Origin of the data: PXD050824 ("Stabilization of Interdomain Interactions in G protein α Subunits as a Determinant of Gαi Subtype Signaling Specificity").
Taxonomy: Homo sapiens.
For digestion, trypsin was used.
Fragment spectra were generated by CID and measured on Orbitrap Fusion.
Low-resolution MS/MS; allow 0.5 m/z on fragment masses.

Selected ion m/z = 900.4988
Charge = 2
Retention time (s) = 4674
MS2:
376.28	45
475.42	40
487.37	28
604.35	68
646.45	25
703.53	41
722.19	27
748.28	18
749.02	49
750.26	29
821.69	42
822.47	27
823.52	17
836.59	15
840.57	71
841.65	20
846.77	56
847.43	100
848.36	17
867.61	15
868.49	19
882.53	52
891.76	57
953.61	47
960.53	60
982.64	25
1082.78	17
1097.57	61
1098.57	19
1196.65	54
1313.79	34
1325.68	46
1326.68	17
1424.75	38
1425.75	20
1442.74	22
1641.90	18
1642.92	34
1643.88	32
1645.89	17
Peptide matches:
- [+229.1629]-QESGSEIHVEVK[+229.1629], 0.99
Molecular formula: C72[13C]8H132N18[15N]2O26; Monoisotopic mass: 1798.9831 Da; Precursor mass error: -0.0 ppm; Matched intensity: 65%; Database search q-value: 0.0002; Species: Homo sapiens
Interpreted peaks: 376.28 (y1); 475.42 (y2); 604.35 (y3); 703.53 (y4); 840.57 (y5); 953.61 (y6); 1082.78 (y7); 1313.79 (y10); 1442.74 (y11); 722.19 (y11^2); 487.37 (b2); 847.43 (b6); 960.53 (b7); 1097.57 (b8); 1196.65 (b9); 1325.68 (b10); 1424.75 (b11); 891.76 (p-H2O^2); 841.65 (y5 iso1); 848.36 (b6 iso1); 1098.57 (b8 iso1); 1326.68 (b10 iso1)